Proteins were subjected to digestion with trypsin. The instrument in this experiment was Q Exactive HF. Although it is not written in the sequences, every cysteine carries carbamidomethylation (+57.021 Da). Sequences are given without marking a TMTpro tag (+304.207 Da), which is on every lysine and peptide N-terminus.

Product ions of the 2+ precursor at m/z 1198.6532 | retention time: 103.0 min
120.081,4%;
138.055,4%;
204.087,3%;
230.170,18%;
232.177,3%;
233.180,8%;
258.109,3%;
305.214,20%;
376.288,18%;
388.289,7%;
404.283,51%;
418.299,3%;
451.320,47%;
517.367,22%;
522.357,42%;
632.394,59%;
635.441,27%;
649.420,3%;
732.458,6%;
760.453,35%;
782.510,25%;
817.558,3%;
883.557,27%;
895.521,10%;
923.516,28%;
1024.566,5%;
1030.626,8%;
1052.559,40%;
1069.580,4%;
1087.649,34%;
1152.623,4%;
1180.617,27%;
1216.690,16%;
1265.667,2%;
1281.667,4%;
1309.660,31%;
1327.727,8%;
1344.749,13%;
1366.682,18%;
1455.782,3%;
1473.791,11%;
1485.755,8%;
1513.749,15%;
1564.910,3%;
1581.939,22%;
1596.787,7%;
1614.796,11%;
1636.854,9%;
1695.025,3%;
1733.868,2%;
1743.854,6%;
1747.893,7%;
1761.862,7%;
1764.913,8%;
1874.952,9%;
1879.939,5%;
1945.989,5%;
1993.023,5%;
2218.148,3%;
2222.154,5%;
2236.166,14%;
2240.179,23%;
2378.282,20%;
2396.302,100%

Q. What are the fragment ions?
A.
| m/z | ion |
|---|---|
| 451.320 | y1 +K |
| 522.357 | y2 +A |
| 635.441 | y3 +L |
| 782.510 | y4 +F |
| 883.557 | y5 +T |
| 1030.626 | y6 +F |
| 1087.649 | y7 +G |
| 1216.690 | y8 +E |
| 1344.749 | y9 +Q |
| 1473.791 | y10 +E |
| 1636.854 | y11 +Y |
| 1764.913 | y12 +Q |
| 1879.939 | y13 +D |
| 1993.023 | y14 +L |
| 404.283 | b1 +V |
| 517.367 | b2 +L |
| 632.394 | b3 +D |
| 760.453 | b4 +Q |
| 923.516 | b5 +Y |
| 1052.559 | b6 +E |
| 1180.617 | b7 +Q |
| 1309.660 | b8 +E |
| 1366.682 | b9 +G |
| 1513.749 | b10 +F |
| 1614.796 | b11 +T |
| 1761.862 | b12 +F |
| 1874.952 | b13 +L |
| 1945.989 | b14 +A |
| 1327.727 | y9-17 |
| 1455.782 | y10-18 |
| 1747.893 | y12-17 |
| 1596.787 | b11-18 |
| 1743.854 | b12-18 |
| 376.288 | a1 |
| 732.458 | a4 |
| 895.521 | a5 |
| 1024.566 | a6 |
| 1152.623 | a7 |
| 1281.667 | a8 |
| 1485.755 | a10 |
| 1733.868 | a12 |
| 2396.302 | parent |
| 258.109 | int EQ |
| 120.081 | immonium F |
| 305.214 | whole tag |

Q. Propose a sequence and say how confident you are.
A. {"VLDQYEQEGFTFLAK": "confident, 99%"}

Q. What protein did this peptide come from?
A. Ubiquitin-like modifier-activating enzyme ATG7 (Atg7, Q641Y5), residues 648 to 662.

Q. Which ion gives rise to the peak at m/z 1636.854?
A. Ion y11 is the peak at m/z 1636.854: the last 11 residues (YEQEGFTFLAK), charge 1+.

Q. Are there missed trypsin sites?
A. No.